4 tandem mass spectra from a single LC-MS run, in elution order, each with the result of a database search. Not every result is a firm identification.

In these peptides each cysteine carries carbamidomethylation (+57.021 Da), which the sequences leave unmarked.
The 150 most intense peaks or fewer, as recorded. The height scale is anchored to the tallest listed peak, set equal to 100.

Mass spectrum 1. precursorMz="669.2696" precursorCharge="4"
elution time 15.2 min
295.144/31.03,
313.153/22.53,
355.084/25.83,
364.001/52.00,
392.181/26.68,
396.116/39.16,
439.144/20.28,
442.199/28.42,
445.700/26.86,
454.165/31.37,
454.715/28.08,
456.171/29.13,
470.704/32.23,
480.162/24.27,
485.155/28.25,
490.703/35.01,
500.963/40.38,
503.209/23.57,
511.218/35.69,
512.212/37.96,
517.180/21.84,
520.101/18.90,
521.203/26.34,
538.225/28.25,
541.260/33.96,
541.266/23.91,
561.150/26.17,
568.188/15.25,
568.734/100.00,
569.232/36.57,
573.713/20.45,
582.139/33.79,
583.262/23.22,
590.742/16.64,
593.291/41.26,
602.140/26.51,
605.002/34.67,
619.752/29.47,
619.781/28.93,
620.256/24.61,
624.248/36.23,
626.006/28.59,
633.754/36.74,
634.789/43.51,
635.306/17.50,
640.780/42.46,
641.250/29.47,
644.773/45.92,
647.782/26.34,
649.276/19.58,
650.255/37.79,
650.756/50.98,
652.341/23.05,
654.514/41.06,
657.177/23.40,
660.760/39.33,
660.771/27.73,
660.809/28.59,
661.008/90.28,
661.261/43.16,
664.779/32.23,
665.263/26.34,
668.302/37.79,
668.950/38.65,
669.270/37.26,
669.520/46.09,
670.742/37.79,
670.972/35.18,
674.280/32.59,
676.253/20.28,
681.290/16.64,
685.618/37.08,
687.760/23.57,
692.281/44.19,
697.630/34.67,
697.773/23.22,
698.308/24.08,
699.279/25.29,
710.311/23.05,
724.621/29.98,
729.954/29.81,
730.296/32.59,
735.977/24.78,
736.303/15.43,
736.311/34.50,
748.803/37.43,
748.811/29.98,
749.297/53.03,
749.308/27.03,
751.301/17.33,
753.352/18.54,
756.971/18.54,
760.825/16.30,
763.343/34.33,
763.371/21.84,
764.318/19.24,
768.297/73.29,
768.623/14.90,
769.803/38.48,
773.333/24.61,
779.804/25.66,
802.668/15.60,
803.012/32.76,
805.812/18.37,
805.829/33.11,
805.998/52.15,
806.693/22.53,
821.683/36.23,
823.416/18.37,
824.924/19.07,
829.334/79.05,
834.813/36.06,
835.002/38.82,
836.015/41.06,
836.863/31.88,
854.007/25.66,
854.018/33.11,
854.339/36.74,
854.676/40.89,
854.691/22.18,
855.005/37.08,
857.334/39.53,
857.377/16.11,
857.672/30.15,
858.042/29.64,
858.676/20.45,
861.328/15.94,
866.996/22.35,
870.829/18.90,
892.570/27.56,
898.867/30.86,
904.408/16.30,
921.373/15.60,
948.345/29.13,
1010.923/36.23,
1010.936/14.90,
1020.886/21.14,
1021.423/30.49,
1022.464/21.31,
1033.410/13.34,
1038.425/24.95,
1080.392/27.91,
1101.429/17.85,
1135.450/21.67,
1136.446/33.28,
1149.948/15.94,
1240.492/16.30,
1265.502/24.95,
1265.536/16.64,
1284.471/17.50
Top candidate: NGSLDS[+79.9663]PGKQDTEEDEEEDEKDK [likely, 75%] or NGS[+79.9663]LDSPGKQDTEEDEEEDEKDK [unlikely, 20%]
From protein: Nuclear migration protein nudC (NUDC, Q9Y266) | Protein positions: 134-156 | Measured neutral mass: 2673.049 Da
Ion assignments (first sequence): 396.116 int LDS[+79.9663], 511.218 y8 2+, 568.734 y9 2+, 569.232 y9 2+ M+1, 624.248 y10-H2O 2+, 644.773 p-H3PO4 4+, 669.270 p 4+, 669.520 p 4+ M+1, 674.280 y17 3+, 697.773 y11 2+, 710.311 b8-H3PO4, 729.954 y18 3+, 763.343 y6, 768.297 y19 3+, 769.803 b14 2+, 805.812 y13 2+, 805.998 y20 3+, 835.002 y21 3+, 854.007 y22 3+, 854.339 y22 3+ M+1, 854.676 y22 3+ M+2, 855.005 y22 3+ M+3, 861.328 y14-NH3 2+, 1010.923 y17 2+, 1020.886 b18 2+, 1021.423 y8, 1136.446 y9, 1265.502 y10

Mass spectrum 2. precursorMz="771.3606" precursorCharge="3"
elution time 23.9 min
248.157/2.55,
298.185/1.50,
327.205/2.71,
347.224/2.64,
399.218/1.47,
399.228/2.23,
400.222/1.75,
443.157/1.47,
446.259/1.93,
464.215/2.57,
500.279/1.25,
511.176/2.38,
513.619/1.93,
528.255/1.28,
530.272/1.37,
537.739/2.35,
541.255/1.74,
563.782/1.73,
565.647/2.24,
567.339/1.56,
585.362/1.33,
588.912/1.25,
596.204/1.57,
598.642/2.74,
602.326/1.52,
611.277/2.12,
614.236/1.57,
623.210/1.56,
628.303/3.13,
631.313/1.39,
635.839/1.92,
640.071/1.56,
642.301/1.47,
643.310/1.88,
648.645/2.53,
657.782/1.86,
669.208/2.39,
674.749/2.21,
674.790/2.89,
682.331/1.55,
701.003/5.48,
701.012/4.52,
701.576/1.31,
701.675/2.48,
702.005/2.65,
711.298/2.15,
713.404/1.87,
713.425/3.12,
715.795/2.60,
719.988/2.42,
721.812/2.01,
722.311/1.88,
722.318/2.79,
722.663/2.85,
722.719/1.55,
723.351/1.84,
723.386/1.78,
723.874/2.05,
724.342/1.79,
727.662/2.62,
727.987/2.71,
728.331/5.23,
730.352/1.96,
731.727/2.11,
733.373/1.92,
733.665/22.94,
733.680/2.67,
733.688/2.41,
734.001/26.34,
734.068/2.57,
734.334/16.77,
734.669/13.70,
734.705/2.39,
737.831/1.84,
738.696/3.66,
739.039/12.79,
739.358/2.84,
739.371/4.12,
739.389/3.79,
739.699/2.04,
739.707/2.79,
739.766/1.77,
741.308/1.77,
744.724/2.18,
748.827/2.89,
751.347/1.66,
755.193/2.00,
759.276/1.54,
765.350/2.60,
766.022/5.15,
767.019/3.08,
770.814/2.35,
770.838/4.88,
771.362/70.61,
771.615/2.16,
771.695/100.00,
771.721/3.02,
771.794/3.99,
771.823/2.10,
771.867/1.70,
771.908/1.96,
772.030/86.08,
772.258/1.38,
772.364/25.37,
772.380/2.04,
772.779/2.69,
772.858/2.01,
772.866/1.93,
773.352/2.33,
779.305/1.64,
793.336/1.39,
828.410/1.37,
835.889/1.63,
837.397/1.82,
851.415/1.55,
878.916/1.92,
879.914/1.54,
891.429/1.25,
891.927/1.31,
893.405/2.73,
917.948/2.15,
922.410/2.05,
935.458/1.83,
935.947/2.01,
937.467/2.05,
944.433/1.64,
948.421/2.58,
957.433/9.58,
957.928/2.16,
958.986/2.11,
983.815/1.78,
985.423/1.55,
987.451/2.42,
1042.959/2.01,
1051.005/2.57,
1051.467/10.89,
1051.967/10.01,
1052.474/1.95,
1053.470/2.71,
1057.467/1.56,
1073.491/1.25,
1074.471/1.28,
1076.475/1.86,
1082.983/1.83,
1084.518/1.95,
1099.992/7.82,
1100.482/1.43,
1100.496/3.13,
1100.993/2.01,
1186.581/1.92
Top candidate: IPSTENSSQEISVEERT[+79.9663]PTK [likely, 70%] or IPSTENSSQEISVEERTPT[+79.9663]K [unlikely, 25%]
From protein: Msx2-interacting protein (SPEN, Q96T58) | Protein positions: 2405-2424 | Measured neutral mass: 2311.060 Da
Ion assignments (first sequence): 248.157 y2, 327.205 y3-H2O, 399.228 b4, 635.839 y11-H3PO4 2+, 642.301 b6, 682.331 y5, 713.404 y6-H3PO4, 733.665 y19 3+, 734.001 y19 3+ M+1, 734.334 y19 3+ M+2, 734.669 y19 3+ M+3, 738.696 p-H3PO4 3+, 765.350 p-H2O 3+, 771.362 p 3+, 771.695 p 3+ M+1, 835.889 y14 2+, 922.410 y7-H2O, 935.458 b17-H3PO4 2+, 944.433 b9, 948.421 y16-H2O 2+, 957.433 y16 2+, 957.928 y16 2+ M+1, 958.986 y17-H3PO4 2+, 1042.959 y18-NH3 2+, 1051.005 y19-H3PO4 2+, 1051.467 y18 2+, 1051.967 y18 2+ M+1, 1052.474 y18 2+ M+2, 1073.491 b10, 1074.471 b19-H2O 2+, 1099.992 y19 2+, 1100.496 y19 2+ M+1, 1100.993 y19 2+ M+2, 1186.581 b11

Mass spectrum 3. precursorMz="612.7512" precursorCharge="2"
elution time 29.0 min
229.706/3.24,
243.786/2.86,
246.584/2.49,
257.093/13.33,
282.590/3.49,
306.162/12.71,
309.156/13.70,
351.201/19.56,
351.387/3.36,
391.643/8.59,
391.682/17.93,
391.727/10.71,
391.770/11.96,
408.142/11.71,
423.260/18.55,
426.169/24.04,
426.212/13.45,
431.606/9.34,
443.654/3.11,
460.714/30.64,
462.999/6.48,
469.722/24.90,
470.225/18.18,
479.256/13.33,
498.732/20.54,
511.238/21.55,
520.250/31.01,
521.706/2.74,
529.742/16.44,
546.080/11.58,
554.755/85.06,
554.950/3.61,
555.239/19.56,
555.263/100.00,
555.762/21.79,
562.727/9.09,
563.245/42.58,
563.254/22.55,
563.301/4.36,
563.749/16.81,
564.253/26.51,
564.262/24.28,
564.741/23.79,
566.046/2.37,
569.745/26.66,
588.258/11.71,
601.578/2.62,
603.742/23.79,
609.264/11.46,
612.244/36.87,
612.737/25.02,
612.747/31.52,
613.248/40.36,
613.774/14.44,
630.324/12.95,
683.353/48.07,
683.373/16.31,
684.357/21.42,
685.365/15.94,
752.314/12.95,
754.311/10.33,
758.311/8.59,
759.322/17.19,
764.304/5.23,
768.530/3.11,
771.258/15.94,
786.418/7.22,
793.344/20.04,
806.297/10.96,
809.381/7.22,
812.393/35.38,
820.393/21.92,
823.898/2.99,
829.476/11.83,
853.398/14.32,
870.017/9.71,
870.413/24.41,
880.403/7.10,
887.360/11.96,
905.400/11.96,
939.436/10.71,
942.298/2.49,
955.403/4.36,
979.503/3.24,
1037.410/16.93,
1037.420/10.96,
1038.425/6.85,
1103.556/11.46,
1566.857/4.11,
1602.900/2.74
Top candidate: STS[+79.9663]GEGFQFGK [likely, 75%] or ST[+79.9663]SGEGFQFGK [unlikely, 15%] or S[+79.9663]TSGEGFQFGK [unlikely, 10%]
Measured neutral mass: 1223.488 Da
Ion assignments (first sequence): 351.201 y3, 426.212 y8-H2O 2+, 469.722 y9-H3PO4 2+, 470.225 y9-H3PO4 2+ M+1, 479.256 y4, 520.250 y10-H3PO4 2+, 603.742 p-H2O 2+, 612.747 p 2+, 613.248 p 2+ M+1, 683.353 y6, 684.357 y6 M+1, 685.365 y6 M+2, 812.393 y7

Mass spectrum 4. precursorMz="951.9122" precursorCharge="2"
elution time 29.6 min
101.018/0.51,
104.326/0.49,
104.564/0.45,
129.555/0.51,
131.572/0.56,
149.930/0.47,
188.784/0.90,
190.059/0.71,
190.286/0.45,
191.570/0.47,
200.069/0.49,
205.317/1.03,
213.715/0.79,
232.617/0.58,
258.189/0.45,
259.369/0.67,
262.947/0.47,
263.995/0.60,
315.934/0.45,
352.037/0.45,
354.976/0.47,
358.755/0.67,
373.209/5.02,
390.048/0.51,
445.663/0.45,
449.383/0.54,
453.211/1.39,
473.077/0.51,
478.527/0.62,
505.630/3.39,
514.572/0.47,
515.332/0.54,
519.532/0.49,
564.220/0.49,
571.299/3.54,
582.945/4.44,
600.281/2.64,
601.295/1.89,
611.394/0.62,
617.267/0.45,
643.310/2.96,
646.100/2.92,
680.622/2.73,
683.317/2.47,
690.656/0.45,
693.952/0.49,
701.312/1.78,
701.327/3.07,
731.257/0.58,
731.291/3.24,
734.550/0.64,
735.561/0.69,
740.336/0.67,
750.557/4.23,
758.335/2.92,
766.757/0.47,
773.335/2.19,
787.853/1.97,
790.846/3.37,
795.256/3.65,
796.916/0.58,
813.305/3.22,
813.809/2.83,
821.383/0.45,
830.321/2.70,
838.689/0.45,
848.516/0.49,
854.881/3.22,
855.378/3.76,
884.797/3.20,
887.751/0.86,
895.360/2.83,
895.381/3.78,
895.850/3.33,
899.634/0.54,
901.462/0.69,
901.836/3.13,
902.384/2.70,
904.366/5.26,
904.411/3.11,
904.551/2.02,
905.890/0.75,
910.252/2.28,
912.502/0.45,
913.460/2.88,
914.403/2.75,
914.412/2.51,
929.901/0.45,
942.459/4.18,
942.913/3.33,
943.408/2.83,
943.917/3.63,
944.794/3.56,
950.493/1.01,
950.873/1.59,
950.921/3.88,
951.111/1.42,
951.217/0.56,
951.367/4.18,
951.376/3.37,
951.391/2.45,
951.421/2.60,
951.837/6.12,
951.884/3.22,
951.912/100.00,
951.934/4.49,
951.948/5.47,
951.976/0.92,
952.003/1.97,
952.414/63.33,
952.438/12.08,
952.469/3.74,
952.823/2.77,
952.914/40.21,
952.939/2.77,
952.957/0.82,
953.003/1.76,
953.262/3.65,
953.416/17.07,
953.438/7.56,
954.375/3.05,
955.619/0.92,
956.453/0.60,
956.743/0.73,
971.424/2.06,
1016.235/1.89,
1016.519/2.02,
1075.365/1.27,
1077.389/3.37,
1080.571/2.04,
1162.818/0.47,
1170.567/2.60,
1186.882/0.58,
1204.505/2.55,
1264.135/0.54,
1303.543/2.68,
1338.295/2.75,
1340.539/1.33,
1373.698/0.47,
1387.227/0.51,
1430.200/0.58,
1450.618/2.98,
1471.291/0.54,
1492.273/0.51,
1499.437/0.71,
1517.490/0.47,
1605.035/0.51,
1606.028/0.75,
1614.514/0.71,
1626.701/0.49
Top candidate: VHTDFTPSPY[+79.9663]DTDSLK [probable, 90%]
Precursor error: +0.7 ppm | Explained intensity: 27% | Measured neutral mass: 1901.810 Da
Ion assignments: 453.211 b4, 600.281 b5, 683.317 b6-H2O, 701.327 b6, 813.305 b14-H2O 2+, 813.809 b14-H2O 2+ M+1, 902.384 y15 2+, 942.913 p-H2O 2+, 943.408 p-H2O 2+ M+1, 943.917 p-H2O 2+ M+2, 951.912 p 2+, 1303.543 y11, 1340.539 b11, 1450.618 y12

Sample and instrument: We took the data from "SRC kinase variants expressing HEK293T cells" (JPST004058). Sample organism: Homo sapiens. HEK293T cells expressing GFP-fused SRC kinase domain variants were compared with GFP-only control cells. Phosphopeptides were enriched and analysed by phosphoproteomics to study the effects of the variants. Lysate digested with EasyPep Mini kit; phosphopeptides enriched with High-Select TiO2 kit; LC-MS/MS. Conditions of this sample: strain: HEK293T; material: cell lysate; extract: TiO2 phosphopeptide enrichment. Peptides were generated by digestion with trypsin.